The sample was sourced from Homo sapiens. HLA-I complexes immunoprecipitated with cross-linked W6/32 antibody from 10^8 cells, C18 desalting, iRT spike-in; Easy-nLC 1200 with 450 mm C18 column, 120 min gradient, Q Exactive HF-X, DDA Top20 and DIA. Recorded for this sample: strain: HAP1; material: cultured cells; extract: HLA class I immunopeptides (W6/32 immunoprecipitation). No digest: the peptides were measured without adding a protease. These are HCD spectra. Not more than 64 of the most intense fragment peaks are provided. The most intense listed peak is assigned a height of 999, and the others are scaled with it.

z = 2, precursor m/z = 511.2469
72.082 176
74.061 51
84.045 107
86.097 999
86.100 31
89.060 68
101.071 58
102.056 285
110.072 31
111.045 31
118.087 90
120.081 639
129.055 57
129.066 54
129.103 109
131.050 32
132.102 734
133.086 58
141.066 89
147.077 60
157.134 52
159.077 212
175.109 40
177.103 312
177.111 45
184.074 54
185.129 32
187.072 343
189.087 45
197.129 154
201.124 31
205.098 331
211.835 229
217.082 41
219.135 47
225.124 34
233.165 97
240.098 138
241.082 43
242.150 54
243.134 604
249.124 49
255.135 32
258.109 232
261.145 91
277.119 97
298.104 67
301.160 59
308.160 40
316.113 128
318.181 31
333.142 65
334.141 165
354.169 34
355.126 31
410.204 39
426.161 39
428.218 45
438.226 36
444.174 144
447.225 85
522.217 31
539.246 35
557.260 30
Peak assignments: y1 +L 132.102 | y2 +E 261.145 | b2 +GE 187.072 | b3 +E 316.113 | b4 +Q 444.174 | b5 +I 557.260 | y2-H2O 243.134 | y4-H2O 447.225 | b3-H2O 298.104 | b4-H2O 426.161 | b5-H2O 539.246 | a2 159.077 | internal GF-CO 177.103 | internal GF 205.098 | internal EQ-H2O 240.098 | internal QI 242.150 | internal FE-CO 249.124 | internal EQ 258.109 | internal FE 277.119 | internal IGF 318.181 | internal GFE 334.141 | internal EQIG 428.218 | E-H2O immonium 84.045 | L/I immonium 86.097 | Q immonium 101.071 | E immonium 102.056 | F immonium 120.081
First choice: GEEQIGFEL
Confidence: 0.99
PTMs: none
Molecular formula: C45H68N10O17
Monoisotopic mass: 1020.4764 Da
Precursor mass error: +2.8 ppm
Explained intensity: 73%
Protein: Ubiquitin carboxyl-terminal hydrolase 1 (USP1, O94782)
Residues: 417-425
Precursor neutral mass: 1020.479 Da
Order taken from the database: G1-E2, G6-F7